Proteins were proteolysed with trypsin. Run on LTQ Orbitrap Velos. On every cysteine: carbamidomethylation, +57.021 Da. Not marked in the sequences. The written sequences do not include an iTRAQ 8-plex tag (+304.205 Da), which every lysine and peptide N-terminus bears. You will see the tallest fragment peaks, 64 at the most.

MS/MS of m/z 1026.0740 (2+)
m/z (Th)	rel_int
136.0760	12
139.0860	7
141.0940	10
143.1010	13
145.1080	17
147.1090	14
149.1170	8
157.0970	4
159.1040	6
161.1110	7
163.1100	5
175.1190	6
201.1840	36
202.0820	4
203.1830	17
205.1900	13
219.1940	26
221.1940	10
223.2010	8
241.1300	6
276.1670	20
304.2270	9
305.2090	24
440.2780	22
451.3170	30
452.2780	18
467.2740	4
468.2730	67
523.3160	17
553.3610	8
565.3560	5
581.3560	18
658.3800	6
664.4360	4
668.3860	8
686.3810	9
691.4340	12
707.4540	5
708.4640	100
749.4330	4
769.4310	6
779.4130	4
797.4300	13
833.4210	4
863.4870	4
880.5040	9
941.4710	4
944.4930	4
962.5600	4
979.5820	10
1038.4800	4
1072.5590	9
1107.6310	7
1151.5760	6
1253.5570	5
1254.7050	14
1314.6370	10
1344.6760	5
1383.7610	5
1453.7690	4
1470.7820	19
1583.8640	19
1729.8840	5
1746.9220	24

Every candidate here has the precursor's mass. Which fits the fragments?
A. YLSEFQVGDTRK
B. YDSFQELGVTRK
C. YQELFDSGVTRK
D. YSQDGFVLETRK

YLSEFQVGDTRK, candidate A. Matching the b and y ions to the spectrum gives 15 for A, 4 for B, 4 for C and 4 for D.

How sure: 99%
Annotated peaks:
imm Y	136.0760
int. VG	157.0970
tag ion	305.2090
a(1)	440.2780
y(1)	451.3170
b(1)	468.2730
a(2)	553.3610
b(2)	581.3560
b(3)	668.3860
y(3)-NH3	691.4340
y(3)	708.4640
a(4)	769.4310
b(4)-H2O	779.4130
b(4)	797.4300
y(5)-NH3	863.4870
y(5)	880.5040
b(5)	944.4930
y(6)-NH3	962.5600
y(6)	979.5820
b(6)	1072.5590
y(7)	1107.6310
y(8)	1254.7050
y(9)	1383.7610
y(10)-NH3	1453.7690
y(10)	1470.7820
y(11)	1583.8640